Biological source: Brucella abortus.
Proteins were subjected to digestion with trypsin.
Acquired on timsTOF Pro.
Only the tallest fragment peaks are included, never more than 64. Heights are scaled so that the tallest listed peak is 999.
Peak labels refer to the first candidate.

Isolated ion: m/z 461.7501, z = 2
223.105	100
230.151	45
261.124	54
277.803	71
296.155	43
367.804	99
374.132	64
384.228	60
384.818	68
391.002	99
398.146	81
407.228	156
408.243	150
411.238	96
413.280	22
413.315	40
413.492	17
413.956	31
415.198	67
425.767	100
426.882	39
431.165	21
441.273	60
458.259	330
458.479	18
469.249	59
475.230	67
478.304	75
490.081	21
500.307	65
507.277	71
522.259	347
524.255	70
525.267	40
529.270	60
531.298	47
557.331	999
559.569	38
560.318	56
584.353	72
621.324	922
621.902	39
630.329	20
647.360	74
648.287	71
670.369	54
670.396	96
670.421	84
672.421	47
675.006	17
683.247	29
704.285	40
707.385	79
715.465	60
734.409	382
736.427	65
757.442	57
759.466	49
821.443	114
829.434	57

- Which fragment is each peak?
    407.228 y3
  522.259 y4
  621.324 y5
  734.409 y6
  821.443 y7
  230.151 y2-CH4SO
  458.259 y4-CH4SO
  557.331 y5-CH4SO
  757.442 y7-CH4SO
  441.273 internal-IVDL

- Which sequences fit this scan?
  TSIVDLM(+15.99)K (prob. 0.99)

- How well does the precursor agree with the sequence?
  Error +1.7 ppm vs. calculated m/z 461.7493.

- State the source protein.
  DUF3597 domain-containing protein (BruAb2_0856, Q577D7), residues 70 to 77.

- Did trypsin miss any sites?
  None.